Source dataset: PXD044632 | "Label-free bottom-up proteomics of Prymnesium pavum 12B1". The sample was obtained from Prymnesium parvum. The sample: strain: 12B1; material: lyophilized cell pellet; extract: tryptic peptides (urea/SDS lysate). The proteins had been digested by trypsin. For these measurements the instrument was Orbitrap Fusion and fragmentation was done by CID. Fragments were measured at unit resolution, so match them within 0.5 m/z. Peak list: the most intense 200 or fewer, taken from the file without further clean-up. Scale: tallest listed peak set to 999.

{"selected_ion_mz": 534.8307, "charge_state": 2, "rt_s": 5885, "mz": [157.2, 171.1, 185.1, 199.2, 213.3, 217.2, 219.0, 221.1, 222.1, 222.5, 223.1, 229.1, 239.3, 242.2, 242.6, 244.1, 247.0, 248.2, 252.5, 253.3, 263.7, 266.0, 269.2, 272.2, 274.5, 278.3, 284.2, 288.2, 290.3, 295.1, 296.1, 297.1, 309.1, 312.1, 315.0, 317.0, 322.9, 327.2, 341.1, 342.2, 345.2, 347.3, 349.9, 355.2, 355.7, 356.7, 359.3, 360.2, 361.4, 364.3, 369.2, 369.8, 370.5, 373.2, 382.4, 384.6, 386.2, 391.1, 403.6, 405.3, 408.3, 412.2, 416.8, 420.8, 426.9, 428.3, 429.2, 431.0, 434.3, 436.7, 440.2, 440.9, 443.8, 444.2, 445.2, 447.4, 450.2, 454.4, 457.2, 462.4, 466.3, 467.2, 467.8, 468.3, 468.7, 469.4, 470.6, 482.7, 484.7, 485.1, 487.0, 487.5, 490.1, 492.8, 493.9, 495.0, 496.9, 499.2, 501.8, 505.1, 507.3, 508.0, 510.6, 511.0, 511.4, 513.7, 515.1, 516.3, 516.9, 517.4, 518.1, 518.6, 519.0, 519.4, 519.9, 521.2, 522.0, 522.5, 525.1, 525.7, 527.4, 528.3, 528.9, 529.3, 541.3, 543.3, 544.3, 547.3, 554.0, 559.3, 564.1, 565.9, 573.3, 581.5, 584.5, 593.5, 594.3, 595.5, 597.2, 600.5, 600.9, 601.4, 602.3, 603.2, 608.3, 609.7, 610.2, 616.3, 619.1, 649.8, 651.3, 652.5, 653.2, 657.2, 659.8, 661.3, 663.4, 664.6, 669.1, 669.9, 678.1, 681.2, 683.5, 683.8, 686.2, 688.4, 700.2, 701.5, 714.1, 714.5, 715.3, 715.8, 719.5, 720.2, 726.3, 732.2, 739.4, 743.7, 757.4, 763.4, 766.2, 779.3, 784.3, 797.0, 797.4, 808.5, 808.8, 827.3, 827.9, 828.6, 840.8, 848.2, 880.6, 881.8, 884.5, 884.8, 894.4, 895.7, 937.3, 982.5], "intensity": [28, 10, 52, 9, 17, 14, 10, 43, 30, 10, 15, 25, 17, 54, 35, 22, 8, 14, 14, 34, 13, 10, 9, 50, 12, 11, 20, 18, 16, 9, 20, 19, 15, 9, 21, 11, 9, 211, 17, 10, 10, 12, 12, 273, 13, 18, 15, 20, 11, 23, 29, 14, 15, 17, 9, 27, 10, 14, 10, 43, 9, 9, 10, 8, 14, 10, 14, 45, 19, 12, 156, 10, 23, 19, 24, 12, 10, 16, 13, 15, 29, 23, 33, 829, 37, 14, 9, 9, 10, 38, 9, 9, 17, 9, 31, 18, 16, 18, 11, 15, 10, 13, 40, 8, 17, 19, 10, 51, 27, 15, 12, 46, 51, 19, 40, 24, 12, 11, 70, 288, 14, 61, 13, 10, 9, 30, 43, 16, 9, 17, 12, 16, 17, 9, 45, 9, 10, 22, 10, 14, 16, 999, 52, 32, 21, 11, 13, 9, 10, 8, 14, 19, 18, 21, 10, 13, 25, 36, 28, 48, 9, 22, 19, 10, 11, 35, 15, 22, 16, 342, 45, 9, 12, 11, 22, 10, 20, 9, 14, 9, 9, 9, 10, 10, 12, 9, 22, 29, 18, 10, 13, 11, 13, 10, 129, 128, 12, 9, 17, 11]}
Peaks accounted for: 601.4 (y5+), 468.3 (b5+), 714.5 (y6+), 525.7 (precursor-H2O++), 355.2 (b4+), 327.2 (a4+), 440.2 (a5+), 884.5 (y8+), 242.2 (b3+), 185.1 (b2+), 602.3 (y5+ M+1), 715.3 (y6+ M+1), 405.3 (y3+), 664.6 (b7+)
Peptide: ALGLLPVMVR
How sure: 99%
Runners-up: none
Mods: none; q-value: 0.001; Species: Prymnesium parvum